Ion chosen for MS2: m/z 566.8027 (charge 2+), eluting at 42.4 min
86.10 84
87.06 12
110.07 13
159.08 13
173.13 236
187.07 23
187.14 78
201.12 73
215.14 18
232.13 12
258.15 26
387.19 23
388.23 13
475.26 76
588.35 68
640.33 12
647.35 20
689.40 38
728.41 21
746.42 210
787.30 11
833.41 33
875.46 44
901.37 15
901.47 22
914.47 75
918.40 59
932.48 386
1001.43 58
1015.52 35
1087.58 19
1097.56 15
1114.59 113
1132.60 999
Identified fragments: [(232.13, "y2"), (388.23, "y3"), (475.26, "y4"), (588.35, "y5"), (689.40, "y6"), (746.42, "y7"), (875.46, "y8"), (932.48, "y9"), (201.12, "b2"), (258.15, "b3"), (387.19, "b4"), (901.47, "b9"), (1015.52, "b10"), (728.41, "y7-18"), (914.47, "y9-18"), (640.33, "b7-18"), (173.13, "a2"), (1132.60, "precursor"), (159.08, "internal GT"), (187.07, "internal GE"), (187.14, "internal TI-28"), (215.14, "internal TI"), (86.10, "imm(L/I)"), (87.06, "imm(N)")]
Top hit: SLGEGTISRNV [0.99]
Formula: C46H81N15O18 | Error: +2.2 ppm | Share of listed intensity explained: 88% | Protein: AP-4 complex subunit mu-1 (AP4M1, O00189) | Residues: 96-106 | Neutral mass: 1131.591 Da | Order not shown by the fragments: S1-L2

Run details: Species sampled: Homo sapiens. Sample details: run type: fraction series; strain: SK-N-MC expressing HLA-A*02:01; material: cells; health: Ewing sarcoma; treatment: untreated; extract: HLA class I peptides (bb7.2 immunoprecipitation); fraction: 4. Sample preparation did not include digestion with a protease. Run on Orbitrap Fusion.